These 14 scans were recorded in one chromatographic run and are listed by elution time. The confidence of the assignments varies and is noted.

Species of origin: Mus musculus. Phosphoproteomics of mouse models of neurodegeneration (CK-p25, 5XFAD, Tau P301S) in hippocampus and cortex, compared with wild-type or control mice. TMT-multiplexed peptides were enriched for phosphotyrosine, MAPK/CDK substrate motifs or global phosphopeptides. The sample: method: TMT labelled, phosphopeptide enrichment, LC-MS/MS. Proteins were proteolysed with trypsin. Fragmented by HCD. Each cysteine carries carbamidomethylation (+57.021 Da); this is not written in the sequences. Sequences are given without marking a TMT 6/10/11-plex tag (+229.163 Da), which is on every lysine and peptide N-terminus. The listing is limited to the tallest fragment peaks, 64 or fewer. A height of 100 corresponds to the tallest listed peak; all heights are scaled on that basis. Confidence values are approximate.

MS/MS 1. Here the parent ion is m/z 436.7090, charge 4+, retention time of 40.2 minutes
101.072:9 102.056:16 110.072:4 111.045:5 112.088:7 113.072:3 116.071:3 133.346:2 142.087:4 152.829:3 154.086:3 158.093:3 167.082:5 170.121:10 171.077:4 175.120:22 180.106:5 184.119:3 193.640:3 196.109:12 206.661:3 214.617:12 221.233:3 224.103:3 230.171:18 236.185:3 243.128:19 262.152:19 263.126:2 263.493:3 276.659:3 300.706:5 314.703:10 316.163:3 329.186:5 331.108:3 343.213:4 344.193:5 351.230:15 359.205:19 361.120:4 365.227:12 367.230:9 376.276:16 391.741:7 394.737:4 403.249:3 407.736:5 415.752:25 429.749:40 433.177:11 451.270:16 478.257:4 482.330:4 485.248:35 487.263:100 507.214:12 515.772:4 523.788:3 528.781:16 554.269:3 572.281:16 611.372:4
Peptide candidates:
  RLETEDTSGS(ph)PSR, 0.99
Peak annotations: y1 175.120; y2 262.152; y3 359.205; y3 2+ 180.106; b1 2+ 193.640; b3 2+ 314.703; b4 2+ 365.227; b5 2+ 429.749; b6 2+ 487.263; y1-NH3 158.093; y4-H3PO4 2+ 214.617; y5-H3PO4 485.248; y5-H3PO4 2+ 243.128; y6-H3PO4 572.281; b2-NH3 482.330; b3-NH3 611.372; b6-H2O 2+ 478.257; b7-H2O 2+ 528.781; immonium E 102.056; immonium R-NH3 112.088; tag ion 230.171

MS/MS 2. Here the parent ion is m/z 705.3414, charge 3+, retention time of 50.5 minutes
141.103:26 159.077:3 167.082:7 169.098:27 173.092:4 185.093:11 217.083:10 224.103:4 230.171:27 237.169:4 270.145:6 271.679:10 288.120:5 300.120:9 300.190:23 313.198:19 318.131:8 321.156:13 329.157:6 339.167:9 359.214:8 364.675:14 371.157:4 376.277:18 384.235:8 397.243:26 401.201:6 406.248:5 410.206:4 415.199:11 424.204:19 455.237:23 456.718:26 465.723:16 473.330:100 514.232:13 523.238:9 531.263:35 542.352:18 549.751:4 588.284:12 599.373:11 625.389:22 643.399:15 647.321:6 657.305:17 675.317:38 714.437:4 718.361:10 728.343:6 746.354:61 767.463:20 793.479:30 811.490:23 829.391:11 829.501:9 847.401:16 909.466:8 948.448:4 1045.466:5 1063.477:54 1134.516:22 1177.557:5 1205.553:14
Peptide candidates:
  EGDGSATTDAAPATS(ph)PK, 0.99
Peak annotations: y1 376.277; y2 473.330; y2 2+ 237.169; y6 909.466; y6 2+ 455.237; b1 359.214; b3 531.263; b4 588.284; b5 675.317; b6 746.354; b7 847.401; b8 948.448; b9 1063.477; b10 1134.516; b11 1205.553; y3-H3PO4 542.352; y3-H3PO4 2+ 271.679; y4-H3PO4 643.399; y5-H3PO4 714.437; y6-H3PO4 811.490; y6-H3PO4 2+ 406.248; b5-H2O 657.305; b6-H2O 728.343; b7-H2O 829.391; b9-H2O 1045.466; a5 647.321; a6 718.361; a11 1177.557; int AP-CO 141.103; int SA 159.077; int AP 169.098; int AT 173.092; int TD 217.083; int PAT 270.145; int TDA 288.120; int TTD-H2O 300.120; int TTD 318.131; tag ion 230.171

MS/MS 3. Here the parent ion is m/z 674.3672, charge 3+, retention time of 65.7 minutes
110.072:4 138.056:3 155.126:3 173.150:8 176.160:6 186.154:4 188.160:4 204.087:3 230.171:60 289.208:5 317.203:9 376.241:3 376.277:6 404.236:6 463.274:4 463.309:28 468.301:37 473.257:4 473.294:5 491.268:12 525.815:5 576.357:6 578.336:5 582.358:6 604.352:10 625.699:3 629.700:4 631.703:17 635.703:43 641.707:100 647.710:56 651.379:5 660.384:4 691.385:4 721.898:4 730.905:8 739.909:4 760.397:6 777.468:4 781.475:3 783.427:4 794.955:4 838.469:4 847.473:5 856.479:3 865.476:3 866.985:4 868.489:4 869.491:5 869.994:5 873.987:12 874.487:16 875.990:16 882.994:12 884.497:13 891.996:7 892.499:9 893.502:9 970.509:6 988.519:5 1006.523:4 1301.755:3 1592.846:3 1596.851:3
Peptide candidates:
  SSSISS(ph)IDKDSK, 0.95
  SSSIS(ph)SIDKDSK, 0.05
The site of the modification is ambiguous.
Peak annotations for the leading candidate: y1 376.277; y2 463.309; y3 578.336; y4 2+ 468.301; y5 2+ 525.815; y6 2+ 582.358; b1 317.203; b2 404.236; b3 491.268; b4 604.352; b5 691.385; y8-H3PO4 2+ 660.384; b3-H2O 473.257; b8-H3PO4 988.519; b10-H3PO4 2+ 730.905; a1 289.208; a2 376.241; a3 463.274; a4 576.357; prec-H3PO4 3+ 641.707; tag ion 230.171

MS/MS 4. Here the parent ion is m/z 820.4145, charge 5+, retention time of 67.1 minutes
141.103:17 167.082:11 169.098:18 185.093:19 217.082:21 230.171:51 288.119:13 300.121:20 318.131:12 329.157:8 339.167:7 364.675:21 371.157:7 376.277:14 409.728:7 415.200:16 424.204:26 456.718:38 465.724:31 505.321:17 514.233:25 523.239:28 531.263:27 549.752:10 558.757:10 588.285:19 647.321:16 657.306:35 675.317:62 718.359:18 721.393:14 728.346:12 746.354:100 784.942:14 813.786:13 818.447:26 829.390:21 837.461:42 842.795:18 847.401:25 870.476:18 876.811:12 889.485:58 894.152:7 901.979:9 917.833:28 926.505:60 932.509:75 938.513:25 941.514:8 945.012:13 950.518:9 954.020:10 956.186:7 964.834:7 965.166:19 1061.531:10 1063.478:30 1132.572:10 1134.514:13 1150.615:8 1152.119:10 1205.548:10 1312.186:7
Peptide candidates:
  EGDGSATTDAAPATS(ph)PKAEEPSKAGDAPSEEK, 0.85
  EGDGSATTDAAPAT(ph)SPKAEEPSKAGDAPSEEK, 0.15
The site of the modification is ambiguous.
Peak annotations for the leading candidate: y1 376.277; y2 505.321; y4 721.393; y5 818.447; y5 2+ 409.728; y6 889.485; y8 1061.531; y9 1132.572; y12 2+ 837.461; y13 2+ 901.979; y21 3+ 965.166; b3 531.263; b4 588.285; b5 675.317; b6 746.354; b7 847.401; b9 1063.478; b10 1134.514; b11 1205.548; b5-H2O 657.306; b6-H2O 728.346; b7-H2O 829.390; a5 647.321; a6 718.359; int AP-CO 141.103; int PS-H2O 167.082; int AP 169.098; int PS 185.093; int TD 217.082; int TDA 288.119; int TTD-H2O 300.121; int TTD 318.131; int DAPS 371.157; tag ion 230.171

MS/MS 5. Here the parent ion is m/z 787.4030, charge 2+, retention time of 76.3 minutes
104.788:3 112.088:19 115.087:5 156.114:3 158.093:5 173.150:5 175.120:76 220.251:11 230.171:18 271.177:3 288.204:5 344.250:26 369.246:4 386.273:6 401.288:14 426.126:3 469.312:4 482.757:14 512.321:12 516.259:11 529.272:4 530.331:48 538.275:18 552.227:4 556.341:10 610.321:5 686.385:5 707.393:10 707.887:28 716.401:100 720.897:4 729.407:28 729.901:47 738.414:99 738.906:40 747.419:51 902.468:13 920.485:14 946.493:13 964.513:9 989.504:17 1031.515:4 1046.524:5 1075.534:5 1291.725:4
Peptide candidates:
  RTS(ph)FQDELIR, 0.85
  RT(ph)SFQDELIR, 0.15
The site of the modification is ambiguous.
Peak annotations for the leading candidate: y1 175.120; y2 288.204; y3 401.288; y4 530.331; y7 920.485; b1 386.273; y1-NH3 158.093; y2-NH3 271.177; y4-H2O 512.321; y7-H2O 902.468; y8-H3PO4 989.504; b2-H2O 469.312; b3-H3PO4 556.341; b6-H3PO4 946.493; b7-H3PO4 1075.534; b7-H3PO4 2+ 538.275; prec-H3PO4 2+ 738.414; immonium R-NH3 112.088; tag ion 230.171

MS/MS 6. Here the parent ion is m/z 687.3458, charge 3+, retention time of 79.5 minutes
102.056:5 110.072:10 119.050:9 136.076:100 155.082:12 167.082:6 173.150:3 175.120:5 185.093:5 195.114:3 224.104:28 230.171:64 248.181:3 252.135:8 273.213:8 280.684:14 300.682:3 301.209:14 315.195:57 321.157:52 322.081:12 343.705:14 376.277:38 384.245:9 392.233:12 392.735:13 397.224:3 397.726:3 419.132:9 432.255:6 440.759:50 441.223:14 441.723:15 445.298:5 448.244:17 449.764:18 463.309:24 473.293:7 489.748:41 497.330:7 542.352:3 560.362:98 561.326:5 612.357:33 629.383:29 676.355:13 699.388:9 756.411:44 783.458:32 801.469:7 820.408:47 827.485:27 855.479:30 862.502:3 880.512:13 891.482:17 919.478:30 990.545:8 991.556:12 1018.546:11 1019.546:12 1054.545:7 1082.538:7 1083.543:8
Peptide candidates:
  AM(ox)LDSGVYPPGS(ph)PSK, 0.99
Peak annotations: y1 376.277; y2 463.309; y3 560.362; y3 2+ 280.684; y6 2+ 441.223; y7 2+ 489.748; b1 301.209; b2 448.244; b3 561.326; b4 676.355; b6 820.408; b7 919.478; b8 1082.538; y2-H2O 445.298; y3-H2O 542.352; y4-H3PO4 629.383; y4-H3PO4 2+ 315.195; y5-H3PO4 2+ 343.705; y6-H3PO4 783.458; y6-H3PO4 2+ 392.233; y7-H3PO4 880.512; y7-H3PO4 2+ 440.759; b2-CH4SO 384.245; b3-CH4SO 497.330; b4-CH4SO 612.357; b5-CH4SO 699.388; b6-CH4SO 756.411; b7-CH4SO 855.479; b8-CH4SO 1018.546; a1 273.213; a7 891.482; a8 1054.545; int PG 155.082; int PS-H2O 167.082; int PS 185.093; int PP 195.114; int PPG 252.135; int PGS(ph) 322.081; int PPGS(ph) 419.132; immonium Y 136.076; tag ion 230.171; y6 2+ 13C 441.723; b8-CH4SO 13C 1019.546; b8 13C 1083.543

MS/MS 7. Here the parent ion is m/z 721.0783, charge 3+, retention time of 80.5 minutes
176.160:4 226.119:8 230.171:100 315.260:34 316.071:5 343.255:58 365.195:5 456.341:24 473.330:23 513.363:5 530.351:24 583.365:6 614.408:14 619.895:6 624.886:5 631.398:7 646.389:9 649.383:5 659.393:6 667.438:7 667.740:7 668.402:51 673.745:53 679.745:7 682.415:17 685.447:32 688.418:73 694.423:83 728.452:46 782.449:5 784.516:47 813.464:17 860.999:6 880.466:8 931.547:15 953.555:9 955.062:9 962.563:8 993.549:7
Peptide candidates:
  LIGTAVPQRTS(ph)PTGPK, 0.80
  LIGTAVPQRT(ph)SPTGPK, 0.20
The site of the modification is ambiguous.
Peak annotations for the leading candidate: y2 473.330; y3 530.351; y4 631.398; y5 728.452; b1 343.255; b2 456.341; b3 513.363; b4 614.408; b5 685.447; b6 784.516; b9 2+ 583.365; y15-H3PO4 2+ 860.999; b5-H2O 667.438; b10-H2O 2+ 624.886; b11-H3PO4 2+ 668.402; a1 315.260; prec-H3PO4 3+ 688.418; int PQ 226.119; tag ion 230.171

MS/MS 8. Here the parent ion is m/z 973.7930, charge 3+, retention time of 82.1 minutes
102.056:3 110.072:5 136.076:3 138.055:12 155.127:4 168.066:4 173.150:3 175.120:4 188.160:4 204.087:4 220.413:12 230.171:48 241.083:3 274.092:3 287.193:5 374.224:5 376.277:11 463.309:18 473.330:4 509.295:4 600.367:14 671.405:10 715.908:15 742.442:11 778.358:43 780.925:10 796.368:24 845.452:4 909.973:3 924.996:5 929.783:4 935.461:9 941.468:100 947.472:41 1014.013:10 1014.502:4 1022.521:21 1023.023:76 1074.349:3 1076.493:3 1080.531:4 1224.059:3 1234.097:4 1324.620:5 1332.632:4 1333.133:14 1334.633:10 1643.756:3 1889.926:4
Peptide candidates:
  GSYGS(ph)DPEEEEYRQQLAAHSK, 0.85
Peak annotations: y1 376.277; y2 463.309; y3 600.367; y4 671.405; y5 742.442; y10 2+ 715.908; y15 2+ 1022.521; b1 287.193; b2 374.224; y15-NH3 2+ 1014.013; b6-H3PO4 778.358; a3 509.295; immonium E 102.056; immonium H 110.072; immonium Y 136.076; tag ion 230.171

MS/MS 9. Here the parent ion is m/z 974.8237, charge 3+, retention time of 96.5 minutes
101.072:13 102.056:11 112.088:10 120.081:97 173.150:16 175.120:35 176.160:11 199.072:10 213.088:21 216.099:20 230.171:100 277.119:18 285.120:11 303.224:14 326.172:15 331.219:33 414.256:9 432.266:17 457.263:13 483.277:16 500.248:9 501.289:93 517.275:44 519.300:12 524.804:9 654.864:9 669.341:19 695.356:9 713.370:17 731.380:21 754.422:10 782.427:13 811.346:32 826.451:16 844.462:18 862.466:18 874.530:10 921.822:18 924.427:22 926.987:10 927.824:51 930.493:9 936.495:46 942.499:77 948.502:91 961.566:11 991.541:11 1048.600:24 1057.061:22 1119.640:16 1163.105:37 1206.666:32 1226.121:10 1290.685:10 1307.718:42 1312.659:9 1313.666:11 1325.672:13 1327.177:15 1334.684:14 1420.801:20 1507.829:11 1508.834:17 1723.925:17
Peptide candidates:
  TTSPDLFES(ph)QSLTSASSKPSSAR, 0.75
  TTS(ph)PDLFESQSLTSASSKPSSAR, 0.25
The site of the modification is ambiguous.
Peak annotations for the leading candidate: y1 175.120; y5 517.275; y6 874.530; y7 961.566; y8 1048.600; y8 2+ 524.804; y9 1119.640; y10 1206.666; y11 1307.718; y12 1420.801; y13 1507.829; y13 2+ 754.422; b1 331.219; b2 432.266; b3 519.300; b5 731.380; b6 844.462; b7 991.541; y5-NH3 500.248; y11-NH3 1290.685; b2-H2O 414.256; b3-H2O 501.289; b5-H2O 713.370; b6-H2O 826.451; a1 303.224; int PD 213.088; int QS 216.099; int FE 277.119; int PDL 326.172; immonium Q 101.072; immonium E 102.056; immonium R-NH3 112.088; immonium F 120.081; tag ion 230.171; y13 13C 1508.834

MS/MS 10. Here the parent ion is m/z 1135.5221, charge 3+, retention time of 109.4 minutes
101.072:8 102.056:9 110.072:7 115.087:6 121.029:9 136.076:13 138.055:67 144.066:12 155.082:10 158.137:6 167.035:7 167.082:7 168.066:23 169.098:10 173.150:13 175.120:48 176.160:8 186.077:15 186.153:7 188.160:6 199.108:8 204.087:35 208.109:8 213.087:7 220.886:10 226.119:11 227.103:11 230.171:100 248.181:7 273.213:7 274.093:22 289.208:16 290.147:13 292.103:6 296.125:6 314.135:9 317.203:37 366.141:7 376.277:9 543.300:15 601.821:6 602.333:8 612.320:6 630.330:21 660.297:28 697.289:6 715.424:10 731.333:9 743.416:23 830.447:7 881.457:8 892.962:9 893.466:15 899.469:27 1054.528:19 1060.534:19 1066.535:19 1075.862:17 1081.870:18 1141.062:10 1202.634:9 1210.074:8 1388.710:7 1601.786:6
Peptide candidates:
  SPESLSS(ph)PAM(ox)EDLAM(ox)EWGGKAPGSEDR, 0.90
Peak annotations: y1 175.120; y2 290.147; y6 660.297; y7 731.333; y10 1202.634; y10 2+ 601.821; y11 1388.710; b1 317.203; b3 543.300; b4 630.330; b5 743.416; b6 830.447; b4-H2O 612.320; b7-H3PO4 899.469; a1 289.208; a4 602.333; a5 715.424; int APG 226.119; int PES-H2O 296.125; int PES 314.135; immonium E 102.056; tag ion 230.171

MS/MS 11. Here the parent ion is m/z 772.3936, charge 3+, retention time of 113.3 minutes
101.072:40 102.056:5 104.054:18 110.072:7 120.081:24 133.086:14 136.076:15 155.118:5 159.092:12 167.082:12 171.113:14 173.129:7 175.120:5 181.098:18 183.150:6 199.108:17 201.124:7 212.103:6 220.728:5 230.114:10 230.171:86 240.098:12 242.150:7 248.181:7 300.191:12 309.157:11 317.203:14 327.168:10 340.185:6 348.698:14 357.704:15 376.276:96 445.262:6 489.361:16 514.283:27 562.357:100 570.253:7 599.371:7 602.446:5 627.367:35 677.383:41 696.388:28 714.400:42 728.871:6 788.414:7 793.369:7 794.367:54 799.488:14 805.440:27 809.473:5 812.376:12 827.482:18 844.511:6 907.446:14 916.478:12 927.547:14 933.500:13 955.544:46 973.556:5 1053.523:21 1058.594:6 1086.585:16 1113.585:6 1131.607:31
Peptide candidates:
  SQS(ph)LSLQMPTQQDWK, 0.99
Peak annotations: y1 376.276; y2 562.357; y3 677.383; y4 805.440; y5 933.500; y7 1131.607; b1 317.203; b2 445.262; b5 812.376; b7 1053.523; y4-NH3 788.414; y5-NH3 916.478; y7-H2O 1113.585; b3-H3PO4 514.283; b4-H3PO4 627.367; b5-H3PO4 714.400; b5-H2O 794.367; b6-H3PO4 827.482; b6-H2O 907.446; b7-H3PO4 955.544; b8-H3PO4 1086.585; int PT-CO 171.113; int LS-CO 173.129; int PT-H2O 181.098; int PT 199.108; int LS 201.124; int TQ-H2O 212.103; int TQ 230.114; int LQ 242.150; int PTQ-H2O 309.157; int PTQ 327.168; int PTQQD 570.253; immonium Q 101.072; immonium M 104.054; immonium W 159.092; tag ion 230.171

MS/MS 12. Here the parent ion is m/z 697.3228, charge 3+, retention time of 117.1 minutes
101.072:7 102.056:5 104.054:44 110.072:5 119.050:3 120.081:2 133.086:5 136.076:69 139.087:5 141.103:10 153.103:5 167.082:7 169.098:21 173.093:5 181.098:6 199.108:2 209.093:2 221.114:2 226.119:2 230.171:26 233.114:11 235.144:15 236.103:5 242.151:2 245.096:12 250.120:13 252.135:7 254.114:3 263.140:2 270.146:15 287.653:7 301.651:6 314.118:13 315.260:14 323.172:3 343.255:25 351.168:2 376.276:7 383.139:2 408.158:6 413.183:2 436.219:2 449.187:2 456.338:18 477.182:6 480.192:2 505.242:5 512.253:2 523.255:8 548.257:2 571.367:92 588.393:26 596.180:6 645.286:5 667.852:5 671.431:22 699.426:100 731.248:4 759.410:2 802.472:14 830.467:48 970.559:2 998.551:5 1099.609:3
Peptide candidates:
  ILDQMPATPSS(ph)PM(ox)YVD, 0.80
  ILDQMPATPS(ph)SPM(ox)YVD, 0.10
The site of the modification is ambiguous.
Peak annotations for the leading candidate: y2 233.114; b1 343.255; b2 456.338; b3 571.367; b4 699.426; b5 830.467; b7 998.551; b8 1099.609; a1 315.260; a4 671.431; a5 802.472; a7 970.559; int PA-CO 141.103; int PA 169.098; int AT 173.093; int TP-H2O 181.098; int TP 199.108; int YV-CO 235.144; int PM(ox) 245.096; int PAT-H2O 252.135; int YV 263.140; int PAT 270.146; int PM(ox)Y 408.158; int PSS(ph)PM(ox) 596.180; immonium Q 101.072; immonium M 104.054; immonium Y 136.076; tag ion 230.171

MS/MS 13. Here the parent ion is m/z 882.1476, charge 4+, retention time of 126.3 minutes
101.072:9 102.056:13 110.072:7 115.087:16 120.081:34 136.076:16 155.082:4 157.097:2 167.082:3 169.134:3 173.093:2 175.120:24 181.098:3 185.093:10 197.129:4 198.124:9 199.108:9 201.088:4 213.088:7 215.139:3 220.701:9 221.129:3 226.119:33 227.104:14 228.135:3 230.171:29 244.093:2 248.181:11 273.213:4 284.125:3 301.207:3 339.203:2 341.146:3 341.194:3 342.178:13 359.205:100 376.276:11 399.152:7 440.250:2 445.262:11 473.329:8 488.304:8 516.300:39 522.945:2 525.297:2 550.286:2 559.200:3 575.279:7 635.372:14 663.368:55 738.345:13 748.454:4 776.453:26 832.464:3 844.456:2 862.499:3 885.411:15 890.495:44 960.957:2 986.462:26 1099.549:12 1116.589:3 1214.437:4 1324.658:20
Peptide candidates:
  AGSAFLNPEGDS(ph)STEAENDPQLTFYTDPSR, 0.40
  AGSAFLNPEGDSS(ph)TEAENDPQLTFYTDPSR, 0.35
  AGSAFLNPEGDSST(ph)EAENDPQLTFYTDPSR, 0.25
The site of the modification is ambiguous.
Peak annotations for the leading candidate: y1 175.120; y3 359.205; y5 575.279; y6 738.345; y7 885.411; y8 986.462; y9 1099.549; y11 1324.658; b1 301.207; b3 445.262; b4 516.300; b5 663.368; b6 776.453; b7 890.495; b9 1116.589; y3-H2O 341.194; y3-NH3 342.178; a1 273.213; a4 488.304; a5 635.372; a6 748.454; a7 862.499; int PS-CO 157.097; int PS-H2O 167.082; int EA-CO 173.093; int PS 185.093; int LT-H2O 197.129; int PQ-CO 198.124; int PE-CO 199.108; int EA 201.088; int DP 213.088; int LT 215.139; int PQ 226.119; int PE 227.104; int LN 228.135; int EN 244.093; int PEG 284.125; int PQL 339.203; int NPE 341.146; int PEGD 399.152; int PQLT 440.250; immonium Q 101.072; immonium E 102.056; immonium F 120.081; immonium Y 136.076; tag ion 230.171

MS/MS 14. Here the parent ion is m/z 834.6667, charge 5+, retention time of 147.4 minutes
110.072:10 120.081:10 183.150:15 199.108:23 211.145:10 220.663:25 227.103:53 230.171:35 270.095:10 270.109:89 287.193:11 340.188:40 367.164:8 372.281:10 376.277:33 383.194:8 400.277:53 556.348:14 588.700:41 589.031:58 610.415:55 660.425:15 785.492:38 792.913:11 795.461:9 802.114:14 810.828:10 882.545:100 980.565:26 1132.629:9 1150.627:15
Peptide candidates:
  GIPLPTGDTS(ph)PEPELLPGDPLPPPKEVINGNIK, 0.75
  GIPLPTGDT(ph)SPEPELLPGDPLPPPKEVINGNIK, 0.15
The site of the modification is ambiguous.
Peak annotations for the leading candidate: y1 376.277; y4 660.425; y10 2+ 785.492; y11 3+ 556.348; y12 2+ 882.545; y12 3+ 588.700; b1 287.193; b2 400.277; b4 610.415; b8 980.565; b10-H3PO4 1150.627; a2 372.281; int IP-CO 183.150; int PT 199.108; int IP 211.145; int PE 227.103; int PGD 270.109; int PEL 340.188; int PGDP 367.164; int LPGD 383.194; tag ion 230.171; y12 3+ 13C 589.031